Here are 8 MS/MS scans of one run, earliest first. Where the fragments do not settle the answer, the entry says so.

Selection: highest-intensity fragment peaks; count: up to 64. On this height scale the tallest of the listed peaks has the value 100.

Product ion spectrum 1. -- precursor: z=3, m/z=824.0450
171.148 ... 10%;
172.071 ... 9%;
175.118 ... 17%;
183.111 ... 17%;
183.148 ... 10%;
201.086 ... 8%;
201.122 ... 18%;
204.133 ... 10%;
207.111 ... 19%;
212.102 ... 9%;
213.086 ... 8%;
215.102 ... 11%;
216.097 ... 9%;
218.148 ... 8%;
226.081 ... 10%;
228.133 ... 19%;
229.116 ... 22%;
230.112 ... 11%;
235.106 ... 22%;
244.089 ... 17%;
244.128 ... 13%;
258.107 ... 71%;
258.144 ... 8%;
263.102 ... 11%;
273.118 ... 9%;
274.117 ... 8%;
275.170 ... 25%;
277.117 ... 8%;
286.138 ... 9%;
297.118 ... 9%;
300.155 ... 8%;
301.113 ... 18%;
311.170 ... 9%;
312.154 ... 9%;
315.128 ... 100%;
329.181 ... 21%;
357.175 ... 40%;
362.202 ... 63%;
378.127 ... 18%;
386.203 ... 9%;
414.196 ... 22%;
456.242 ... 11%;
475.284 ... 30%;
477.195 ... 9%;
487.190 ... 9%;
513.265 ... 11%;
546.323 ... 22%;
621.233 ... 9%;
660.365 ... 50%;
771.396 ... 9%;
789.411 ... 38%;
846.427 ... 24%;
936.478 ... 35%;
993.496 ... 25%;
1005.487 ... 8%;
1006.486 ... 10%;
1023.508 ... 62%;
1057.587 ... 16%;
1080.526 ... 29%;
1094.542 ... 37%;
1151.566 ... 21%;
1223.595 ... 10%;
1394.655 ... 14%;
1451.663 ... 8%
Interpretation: (+57.02)-GAEVVDFDWGNEASFENALSGAK, 50%; alternatively GAE(+57.02)VVDFDWGNEASFENALSGAK, 15%
The peaks do not settle the modification site.
Peak assignments, taking the likeliest candidate:
  172.071 GN internal
  201.086 AE internal
  201.122 y2-17
  207.111 SF-28 internal
  215.102 VD internal
  216.097 SGA internal
  218.148 y2
  229.116 EV internal
  235.106 SF internal
  258.144 y3-17
  263.102 DF internal
  275.170 y3
  277.117 FE internal
  297.118 b3-18
  300.155 AEV internal
  301.113 GNE internal
  315.128 b3
  329.181 ALSG internal
  362.202 y4
  378.127 DFD internal
  386.203 y8-18(2+)
  414.196 b4
  475.284 y5
  477.195 VDFD internal
  487.190 WGNE internal
  513.265 b5
  546.323 y6
  660.365 y7
  771.396 y8-18
  789.411 y8
  936.478 y9
  1005.487 y10-18
  1006.486 y10-17
  1023.508 y10
  1094.542 y11
  1223.595 y12
  1394.655 y14

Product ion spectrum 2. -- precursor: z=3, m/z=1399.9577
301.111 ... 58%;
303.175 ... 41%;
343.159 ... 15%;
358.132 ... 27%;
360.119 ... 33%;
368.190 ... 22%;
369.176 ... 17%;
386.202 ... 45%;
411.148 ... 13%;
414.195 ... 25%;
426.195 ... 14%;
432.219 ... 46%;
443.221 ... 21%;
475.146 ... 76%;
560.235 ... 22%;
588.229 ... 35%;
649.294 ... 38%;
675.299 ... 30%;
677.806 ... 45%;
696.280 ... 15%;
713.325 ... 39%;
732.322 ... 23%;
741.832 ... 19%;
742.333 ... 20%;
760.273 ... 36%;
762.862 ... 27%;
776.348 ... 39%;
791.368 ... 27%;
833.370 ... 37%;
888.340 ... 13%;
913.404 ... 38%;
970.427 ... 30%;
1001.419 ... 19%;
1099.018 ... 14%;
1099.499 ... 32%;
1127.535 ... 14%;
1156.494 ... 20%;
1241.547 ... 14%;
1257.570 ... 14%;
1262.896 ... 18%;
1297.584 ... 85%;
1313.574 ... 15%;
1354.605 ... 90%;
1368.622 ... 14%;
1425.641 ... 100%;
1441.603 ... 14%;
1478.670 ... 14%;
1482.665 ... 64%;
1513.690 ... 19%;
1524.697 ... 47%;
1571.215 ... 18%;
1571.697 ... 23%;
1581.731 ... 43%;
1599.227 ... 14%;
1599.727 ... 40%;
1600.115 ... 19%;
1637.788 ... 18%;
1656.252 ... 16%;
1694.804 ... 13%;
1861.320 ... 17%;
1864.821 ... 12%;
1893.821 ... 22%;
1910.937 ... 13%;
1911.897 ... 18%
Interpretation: AGGDLPM(+15.99)DDIGDATNEEVEGLDC(+57.02)LIVGAPTWHTGAD(+57.02)EQR, 25%; alternatively AGGDLPM(+15.99)DDIGDATNEEVEGLDC(+57.02)LIVGAPTWH(+57.02)TGADEQR, 5%
The peaks do not settle the modification site.
Peak assignments, taking the likeliest candidate:
  301.111 b4
  303.175 y2
  343.159 GGDL internal
  360.119 PM(+15.99)D internal
  386.202 a5
  414.195 b5
  432.219 y3
  475.146 PM(+15.99)DD internal
  588.229 PM(+15.99)DDI internal
  675.299 y5
  677.806 y11(2+)
  713.325 y12(2+)
  732.322 y6
  741.832 y13(2+)
  742.333 y13(2+) 13C
  791.368 y14(2+)
  833.370 y7
  888.340 b9
  970.427 y8
  1001.419 b10
  1156.494 y9
  1354.605 y11
  1425.641 y12
  1482.665 y13
  1581.731 y14
  1599.227 y29(2+)
  1599.727 y29(2+) 13C
  1694.804 y15

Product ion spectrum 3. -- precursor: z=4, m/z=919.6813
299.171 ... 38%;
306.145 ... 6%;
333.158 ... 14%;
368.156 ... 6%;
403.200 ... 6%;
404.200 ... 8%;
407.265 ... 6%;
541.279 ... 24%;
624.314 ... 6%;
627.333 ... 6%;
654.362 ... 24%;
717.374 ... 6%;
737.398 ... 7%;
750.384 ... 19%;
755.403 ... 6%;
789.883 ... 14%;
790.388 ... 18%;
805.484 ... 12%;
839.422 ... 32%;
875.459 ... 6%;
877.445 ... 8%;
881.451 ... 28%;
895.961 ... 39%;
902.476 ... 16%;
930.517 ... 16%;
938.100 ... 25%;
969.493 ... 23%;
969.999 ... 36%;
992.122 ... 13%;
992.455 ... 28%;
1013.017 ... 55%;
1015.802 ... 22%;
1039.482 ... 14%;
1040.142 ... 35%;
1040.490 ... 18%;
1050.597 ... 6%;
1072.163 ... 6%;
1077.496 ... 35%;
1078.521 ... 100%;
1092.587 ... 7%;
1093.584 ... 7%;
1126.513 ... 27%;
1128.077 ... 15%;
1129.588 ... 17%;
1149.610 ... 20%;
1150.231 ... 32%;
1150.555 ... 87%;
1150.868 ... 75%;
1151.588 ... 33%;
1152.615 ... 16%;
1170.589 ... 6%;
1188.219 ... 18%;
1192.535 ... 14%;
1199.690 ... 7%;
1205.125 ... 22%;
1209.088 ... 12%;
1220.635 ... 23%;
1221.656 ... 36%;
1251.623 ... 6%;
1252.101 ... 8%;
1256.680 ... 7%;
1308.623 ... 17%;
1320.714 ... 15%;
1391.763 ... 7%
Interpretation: INAFNAAYGTESC(+57.02)VMSFIVNRPSNEPGFYLER with a sodium ion in place of a proton (+21.982 Da); the site is not settled, 90%
Peak assignments:
  299.171 b3
  306.145 AAY internal
  333.158 NAF internal
  789.883 y13(2+)
  790.388 y13(2+) 13C
  839.422 y14(2+)
  881.451 y7
  895.961 y15(2+)
  969.493 y16(2+)
  969.999 y16(2+) 13C
  992.122 y25(3+)
  992.455 y25(3+) 13C
  1013.017 y17(2+)
  1015.802 y26(3+)
  1039.482 y27(3+)
  1077.496 y28(3+)
  1078.521 y18(2+)
  1126.513 y29(3+)
  1128.077 y19(2+)
  1188.219 y31(3+)
  1308.623 y11

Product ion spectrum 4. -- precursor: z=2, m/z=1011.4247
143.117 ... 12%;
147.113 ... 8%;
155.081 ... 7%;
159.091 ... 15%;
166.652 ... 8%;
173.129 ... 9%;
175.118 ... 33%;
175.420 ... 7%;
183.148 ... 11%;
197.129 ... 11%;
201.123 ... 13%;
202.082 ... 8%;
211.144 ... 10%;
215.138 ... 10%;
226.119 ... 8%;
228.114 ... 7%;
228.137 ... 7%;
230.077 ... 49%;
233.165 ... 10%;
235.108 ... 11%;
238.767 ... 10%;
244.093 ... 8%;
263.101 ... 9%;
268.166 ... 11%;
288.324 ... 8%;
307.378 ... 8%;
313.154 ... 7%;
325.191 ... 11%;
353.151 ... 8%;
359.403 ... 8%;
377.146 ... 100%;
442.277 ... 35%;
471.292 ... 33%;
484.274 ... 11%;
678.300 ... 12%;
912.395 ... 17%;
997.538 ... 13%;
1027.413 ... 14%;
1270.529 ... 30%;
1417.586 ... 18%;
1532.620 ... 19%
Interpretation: NDFIDFGWDSFD(+57.02)EETK, 25%; alternatively NDFIDFGWDSFDE(+57.02)ETK, 25%; alternatively NDFIDFGWDSFDEE(+57.02)TK, 25%
The peaks do not settle the modification site.
Peak assignments, taking the likeliest candidate:
  147.113 y1
  159.091 W immonium
  202.082 a2
  230.077 b2
  235.108 SF internal
  263.101 DF internal
  377.146 b3
  678.300 y5
  912.395 y7
  1027.413 y8
  1270.529 y10
  1417.586 y11
  1532.620 y12

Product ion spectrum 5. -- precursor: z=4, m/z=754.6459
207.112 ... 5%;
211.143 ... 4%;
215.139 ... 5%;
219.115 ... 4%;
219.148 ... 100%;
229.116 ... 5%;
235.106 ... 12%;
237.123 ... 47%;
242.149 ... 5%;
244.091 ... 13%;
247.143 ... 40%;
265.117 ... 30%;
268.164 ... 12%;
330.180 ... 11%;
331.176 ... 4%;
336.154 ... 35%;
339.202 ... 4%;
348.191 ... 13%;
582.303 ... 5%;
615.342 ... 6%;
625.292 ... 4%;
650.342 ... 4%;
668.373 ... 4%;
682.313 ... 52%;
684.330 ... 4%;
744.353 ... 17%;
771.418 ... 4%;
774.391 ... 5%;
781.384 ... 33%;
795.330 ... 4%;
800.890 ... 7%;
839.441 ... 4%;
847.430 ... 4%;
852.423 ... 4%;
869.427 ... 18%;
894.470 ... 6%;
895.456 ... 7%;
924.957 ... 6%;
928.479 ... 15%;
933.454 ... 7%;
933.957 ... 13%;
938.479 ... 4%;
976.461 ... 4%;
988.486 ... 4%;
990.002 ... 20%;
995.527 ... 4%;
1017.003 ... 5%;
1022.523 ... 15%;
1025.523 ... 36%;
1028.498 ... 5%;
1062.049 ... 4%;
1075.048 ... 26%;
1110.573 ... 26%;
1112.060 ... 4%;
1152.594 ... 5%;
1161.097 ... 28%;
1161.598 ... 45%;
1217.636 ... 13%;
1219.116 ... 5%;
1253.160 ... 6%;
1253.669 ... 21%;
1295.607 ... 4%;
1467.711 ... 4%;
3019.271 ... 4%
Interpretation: FVTYALTAVALQHLGLGTDQLVGTYGER, carrying a sodium ion in place of a proton (+21.982 Da) at an undetermined site, 90%
Peak assignments:
  207.112 YA-28 internal
  215.139 LT internal
  219.148 a2
  235.106 YA internal
  237.123 TY-28 internal
  242.149 LQ internal
  247.143 b2
  265.117 TY internal
  330.180 b3-18
  336.154 TYA internal
  348.191 b3
  625.292 y5
  682.313 y6
  744.353 y14(2+)
  774.391 y22(3+)
  781.384 y7
  800.890 y15(2+)
  869.427 y16(2+)
  894.470 y8
  924.957 y17-17(2+)
  933.454 y17(2+)
  933.957 y17(2+) 13C
  990.002 y18(2+)
  1017.003 y19-17(2+)
  1022.523 y9
  1025.523 y19(2+)
  1075.048 y20(2+)
  1110.573 y21(2+)
  1152.594 y22-17(2+)
  1161.097 y22(2+)
  1161.598 y22(2+) 13C
  1217.636 y23(2+)
  1253.160 y24(2+)

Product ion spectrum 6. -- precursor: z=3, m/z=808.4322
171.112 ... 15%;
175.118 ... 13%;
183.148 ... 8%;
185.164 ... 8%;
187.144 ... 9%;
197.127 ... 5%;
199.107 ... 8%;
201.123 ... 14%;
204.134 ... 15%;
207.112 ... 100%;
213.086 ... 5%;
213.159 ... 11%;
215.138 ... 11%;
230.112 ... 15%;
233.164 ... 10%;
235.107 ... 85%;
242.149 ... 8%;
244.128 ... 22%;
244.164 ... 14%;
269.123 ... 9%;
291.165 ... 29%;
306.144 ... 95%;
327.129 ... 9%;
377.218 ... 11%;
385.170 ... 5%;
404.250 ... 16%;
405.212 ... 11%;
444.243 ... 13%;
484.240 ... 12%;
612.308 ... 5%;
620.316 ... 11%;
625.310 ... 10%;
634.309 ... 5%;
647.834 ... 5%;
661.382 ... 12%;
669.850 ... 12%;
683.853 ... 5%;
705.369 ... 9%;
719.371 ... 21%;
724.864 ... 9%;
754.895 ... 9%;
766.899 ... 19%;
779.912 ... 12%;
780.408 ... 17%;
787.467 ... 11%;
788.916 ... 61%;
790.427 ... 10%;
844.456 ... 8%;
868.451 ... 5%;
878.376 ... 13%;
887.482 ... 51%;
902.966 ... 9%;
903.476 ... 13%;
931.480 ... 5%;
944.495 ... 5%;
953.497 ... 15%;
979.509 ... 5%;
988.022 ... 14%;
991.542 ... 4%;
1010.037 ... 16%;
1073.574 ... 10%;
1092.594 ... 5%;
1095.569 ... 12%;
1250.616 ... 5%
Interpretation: SFAVLTLDPALTVAVPEGTVISGK and a potassium ion in place of a proton (+37.956 Da), position not fixed by the fragments, 40%
Peak assignments:
  171.112 AV internal
  185.164 VL-28 internal
  187.144 LT-28 internal
  197.127 VP internal
  201.123 TV internal
  204.134 y2
  207.112 a2
  213.159 VL internal
  215.138 LT internal
  235.107 b2
  291.165 y3
  306.144 b3
  377.218 a4
  385.170 PEGT internal
  404.250 y4
  405.212 b4
  444.243 y9(2+)
  484.240 PEGTV internal
  661.382 y7
  790.427 y8
  887.482 y9
  902.966 y18(2+)
  944.495 y19-18(2+)
  953.497 y19(2+)
  1010.037 y20(2+)

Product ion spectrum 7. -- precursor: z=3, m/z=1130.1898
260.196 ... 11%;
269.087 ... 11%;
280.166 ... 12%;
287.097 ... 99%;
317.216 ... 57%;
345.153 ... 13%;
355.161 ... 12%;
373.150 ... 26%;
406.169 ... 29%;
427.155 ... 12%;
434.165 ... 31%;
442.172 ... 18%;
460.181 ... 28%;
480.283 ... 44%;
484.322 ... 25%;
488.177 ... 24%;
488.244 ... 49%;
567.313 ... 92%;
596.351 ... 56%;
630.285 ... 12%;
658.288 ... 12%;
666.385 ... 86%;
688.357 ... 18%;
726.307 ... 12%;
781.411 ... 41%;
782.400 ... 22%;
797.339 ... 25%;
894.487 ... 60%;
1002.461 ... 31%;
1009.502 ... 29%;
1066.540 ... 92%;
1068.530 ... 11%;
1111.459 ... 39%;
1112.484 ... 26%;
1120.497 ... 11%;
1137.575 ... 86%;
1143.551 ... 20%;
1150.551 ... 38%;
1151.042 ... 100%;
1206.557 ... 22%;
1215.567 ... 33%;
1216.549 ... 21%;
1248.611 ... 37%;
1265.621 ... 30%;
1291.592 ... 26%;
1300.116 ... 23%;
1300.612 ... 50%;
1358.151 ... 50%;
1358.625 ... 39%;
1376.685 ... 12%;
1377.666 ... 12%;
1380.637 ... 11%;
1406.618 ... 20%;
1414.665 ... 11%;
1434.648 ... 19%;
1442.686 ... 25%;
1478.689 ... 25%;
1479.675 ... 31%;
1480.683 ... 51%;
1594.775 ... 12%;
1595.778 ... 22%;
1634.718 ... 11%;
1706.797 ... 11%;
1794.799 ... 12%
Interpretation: DGNFAGLDGLEPTVAWENSQQAGDLDVSYGIK + a sodium ion in place of a proton (+21.982 Da) (site open), 90%
Peak assignments:
  260.196 y2
  269.087 b3-18
  287.097 b3
  317.216 y3
  406.169 a4
  434.165 b4
  480.283 y4
  488.177 b5-17
  567.313 y5
  658.288 b7-17
  666.385 y6
  688.357 y13-18(2+)
  781.411 y7
  894.487 y8
  1009.502 y9
  1066.540 y10
  1111.459 b11
  1137.575 y11
  1206.557 y22-17(2+)
  1248.611 y12-17
  1265.621 y12
  1291.592 y24-17(2+)
  1300.116 y24(2+)
  1300.612 y24(2+) 13C
  1376.685 y13-17
  1442.686 y27(2+)
  1479.675 b15
  1480.683 b15 13C
  1594.775 y15
  1595.778 y15 13C
  1706.797 y16-17
  1794.799 b17

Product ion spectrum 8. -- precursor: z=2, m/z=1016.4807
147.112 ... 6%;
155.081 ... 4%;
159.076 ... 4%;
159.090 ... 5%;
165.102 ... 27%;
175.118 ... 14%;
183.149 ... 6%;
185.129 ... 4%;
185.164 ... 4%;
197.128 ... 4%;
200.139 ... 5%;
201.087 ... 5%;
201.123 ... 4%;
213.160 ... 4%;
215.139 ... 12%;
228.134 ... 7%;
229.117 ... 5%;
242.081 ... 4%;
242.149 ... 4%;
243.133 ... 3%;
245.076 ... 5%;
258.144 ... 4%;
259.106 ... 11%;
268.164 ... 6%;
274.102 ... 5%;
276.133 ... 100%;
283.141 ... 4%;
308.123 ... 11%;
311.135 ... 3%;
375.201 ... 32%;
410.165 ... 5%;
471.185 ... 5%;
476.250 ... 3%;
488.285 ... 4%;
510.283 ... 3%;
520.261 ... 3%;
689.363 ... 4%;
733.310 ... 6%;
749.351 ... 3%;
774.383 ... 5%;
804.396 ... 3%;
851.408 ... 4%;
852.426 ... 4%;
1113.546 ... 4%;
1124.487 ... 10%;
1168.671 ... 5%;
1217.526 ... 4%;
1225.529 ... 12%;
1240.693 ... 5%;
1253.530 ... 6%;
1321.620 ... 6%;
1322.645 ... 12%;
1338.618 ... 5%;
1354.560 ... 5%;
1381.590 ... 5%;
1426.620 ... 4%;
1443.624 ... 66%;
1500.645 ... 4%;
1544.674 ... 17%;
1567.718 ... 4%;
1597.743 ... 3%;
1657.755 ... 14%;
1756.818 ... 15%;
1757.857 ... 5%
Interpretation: FQVLTPEQIQDYLDEAT + a sodium ion in place of a proton (+21.982 Da) (site open), 40%
Peak assignments:
  185.164 VL-28 internal
  197.128 LT-18 internal
  200.139 QV-28 internal
  201.087 EA internal
  201.123 LD-28 internal
  213.160 VL internal
  215.139 LT internal
  228.134 QV internal
  229.117 LD internal
  242.149 QI internal
  245.076 DE internal
  259.106 b2-17
  276.133 b2
  375.201 b3
  488.285 b4
  733.310 PEQIQD(+21.98) internal
  1217.526 y10
  1443.624 y12
  1544.674 y13
  1657.755 y14
  1756.818 y15

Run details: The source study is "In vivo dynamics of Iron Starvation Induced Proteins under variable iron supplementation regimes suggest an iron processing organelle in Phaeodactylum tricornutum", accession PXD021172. The sample originates from Phaeodactylum tricornutum. Sample details: material: cells. The digesting enzyme was trypsin. The instrument was Q Exactive Plus.